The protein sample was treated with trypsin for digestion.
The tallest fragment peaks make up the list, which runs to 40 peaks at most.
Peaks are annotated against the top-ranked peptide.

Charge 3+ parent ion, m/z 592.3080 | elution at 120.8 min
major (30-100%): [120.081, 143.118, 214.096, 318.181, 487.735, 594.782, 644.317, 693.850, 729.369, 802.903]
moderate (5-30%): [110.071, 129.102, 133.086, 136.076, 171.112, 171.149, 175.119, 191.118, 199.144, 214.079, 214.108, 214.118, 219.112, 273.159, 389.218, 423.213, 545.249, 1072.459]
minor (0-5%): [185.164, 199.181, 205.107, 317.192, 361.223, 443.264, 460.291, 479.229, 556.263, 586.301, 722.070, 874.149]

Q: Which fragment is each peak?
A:
y11(2+)	644.317
y12(2+)	693.850
immonium F	120.081
y13(2+)	729.369
y10(2+)	594.782
a2	143.118
y14(2+)	802.903
b3	318.181
y8(2+)	487.735
y1	175.119
y9(2+)	545.249
b4	389.218
internal-FA	219.112
internal-FA-28	191.118
internal-VV	199.144
y9-17	1072.459
b2	171.112
internal-VV-28	171.149
y7(2+)	423.213
precursor-18(3+)	586.301
a4	361.223
y3	317.192

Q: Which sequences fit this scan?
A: GLFAVVVDENEREAAR
Probability correct: 0.99

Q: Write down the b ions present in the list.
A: b2, b3 and b4.

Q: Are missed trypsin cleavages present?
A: 1 in total, after R12.

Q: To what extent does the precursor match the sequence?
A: Error in ppm: +0.7 (calculated m/z 592.3076).